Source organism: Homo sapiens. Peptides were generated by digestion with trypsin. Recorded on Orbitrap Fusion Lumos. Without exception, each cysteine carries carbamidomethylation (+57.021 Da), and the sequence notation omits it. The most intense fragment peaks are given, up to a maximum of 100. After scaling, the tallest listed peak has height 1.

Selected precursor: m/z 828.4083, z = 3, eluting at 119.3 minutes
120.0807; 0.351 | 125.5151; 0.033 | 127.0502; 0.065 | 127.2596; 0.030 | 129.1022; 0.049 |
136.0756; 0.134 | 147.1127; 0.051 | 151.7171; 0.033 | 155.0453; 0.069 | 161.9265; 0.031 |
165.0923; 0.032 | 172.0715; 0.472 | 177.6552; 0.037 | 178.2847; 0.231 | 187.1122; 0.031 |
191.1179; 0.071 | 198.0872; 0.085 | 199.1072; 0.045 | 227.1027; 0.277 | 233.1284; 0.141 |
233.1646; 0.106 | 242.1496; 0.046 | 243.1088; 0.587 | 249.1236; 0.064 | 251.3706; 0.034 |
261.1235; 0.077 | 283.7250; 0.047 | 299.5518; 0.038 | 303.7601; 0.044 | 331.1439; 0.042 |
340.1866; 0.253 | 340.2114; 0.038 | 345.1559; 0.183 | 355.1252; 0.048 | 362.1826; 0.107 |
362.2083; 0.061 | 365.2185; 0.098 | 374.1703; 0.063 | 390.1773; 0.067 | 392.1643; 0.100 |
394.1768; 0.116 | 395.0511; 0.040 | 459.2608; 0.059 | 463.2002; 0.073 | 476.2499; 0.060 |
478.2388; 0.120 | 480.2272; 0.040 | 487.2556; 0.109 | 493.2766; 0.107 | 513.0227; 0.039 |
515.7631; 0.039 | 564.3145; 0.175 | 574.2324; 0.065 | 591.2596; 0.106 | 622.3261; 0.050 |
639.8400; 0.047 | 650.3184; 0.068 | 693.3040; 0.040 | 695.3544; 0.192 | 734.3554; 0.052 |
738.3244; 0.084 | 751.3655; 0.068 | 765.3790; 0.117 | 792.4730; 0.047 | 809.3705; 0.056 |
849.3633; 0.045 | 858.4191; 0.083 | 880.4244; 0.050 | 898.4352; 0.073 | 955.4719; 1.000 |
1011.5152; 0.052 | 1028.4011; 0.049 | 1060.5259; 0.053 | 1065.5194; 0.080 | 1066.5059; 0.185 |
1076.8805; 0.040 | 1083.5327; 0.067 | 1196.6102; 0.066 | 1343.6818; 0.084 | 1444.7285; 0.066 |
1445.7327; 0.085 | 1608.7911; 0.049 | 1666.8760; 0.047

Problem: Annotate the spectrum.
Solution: y1 +K = 147.1127, y3 +FA = 365.2185, y4 +Q = 493.2766, y5 +A = 564.3145, y6 +M = 695.3544, y7 +Y = 858.4191, y8 +P = 955.4719, y8++ = 478.2388, y9 +Q = 1083.5327, y10 +L = 1196.6102, y11 +F = 1343.6818, y12 +T = 1444.7285, b2 +GN = 172.0715, b3 +A = 243.1088, b4 +F = 390.1773, y1-H2O = 129.1022, y4-NH3 = 476.2499, y9-NH3 = 1066.5059, b2-NH3 = 155.0453, a4 = 362.1826, int(PE-CO) = 199.1072, int(PE) = 227.1027, int(PY-CO) = 233.1284, int(LQ) = 242.1496, int(TF) = 249.1236, int(PY) = 261.1235, int(MAQ) = 331.1439, int(PEI) = 340.1866, int(TFL) = 362.2083, int(FPE) = 374.1703, int(PYM) = 392.1643, int(PYMA) = 463.2002, int(FPEI) = 487.2556, int(PYMAQ) = 591.2596, int(PEIFY) = 650.3184, int(PYMAQF) = 738.3244, int(PEIFYT) = 751.3655, immonium F = 120.0807, immonium Y = 136.0756, y12 isotope = 1445.7327

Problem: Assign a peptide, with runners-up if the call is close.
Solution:
#1 GNAFPEIFYTFLQPYMAQFAK	near certain, 99%

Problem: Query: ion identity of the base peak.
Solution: The ion at m/z 955.4719 is y8, corresponding to the last 8 residues (PYMAQFAK), charge 1+.

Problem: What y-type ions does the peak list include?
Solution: y1, y3, y4, y5, y6, y7, y8, y9, y10, y11 and y12.